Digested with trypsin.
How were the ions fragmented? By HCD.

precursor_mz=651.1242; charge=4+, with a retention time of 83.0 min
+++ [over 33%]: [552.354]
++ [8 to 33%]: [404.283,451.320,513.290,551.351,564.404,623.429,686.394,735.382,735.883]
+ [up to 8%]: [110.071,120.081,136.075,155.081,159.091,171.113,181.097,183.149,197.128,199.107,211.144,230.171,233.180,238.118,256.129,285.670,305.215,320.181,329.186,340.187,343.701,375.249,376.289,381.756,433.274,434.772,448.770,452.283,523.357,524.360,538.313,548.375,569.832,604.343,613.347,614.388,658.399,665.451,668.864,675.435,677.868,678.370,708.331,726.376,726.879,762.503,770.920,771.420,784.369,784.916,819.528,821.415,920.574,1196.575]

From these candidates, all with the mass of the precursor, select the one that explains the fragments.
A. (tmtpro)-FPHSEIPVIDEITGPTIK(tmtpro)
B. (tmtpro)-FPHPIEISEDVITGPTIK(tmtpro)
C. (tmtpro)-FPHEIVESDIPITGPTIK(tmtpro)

Choice B, (tmtpro)-FPHPIEISEDVITGPTIK(tmtpro).

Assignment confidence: 99%
Assigned peaks: {"imm. H": 110.071, "imm. F": 120.081, "internal-TGP-H2O": 238.118, "internal-TGP": 256.129, "cleaved tag": 305.215, "internal-PIE": 340.187, "b3^2": 343.701, "y4^2": 381.756, "b5^2": 448.770, "y1": 451.320, "b1": 452.283, "b6^2": 513.290, "y2": 564.404, "b7^2": 569.832, "b8-H2O^2": 604.343, "b8^2": 613.347, "a3": 658.399, "y3": 665.451, "b9-H2O^2": 668.864, "b9^2": 677.868, "b9^2+i": 678.370, "b3": 686.394, "b10-H2O^2": 726.376, "b10-H2O^2+i": 726.879, "b10^2": 735.382, "b10^2+i": 735.883, "y4": 762.503, "b11^2": 784.916, "y5": 819.528, "y6": 920.574}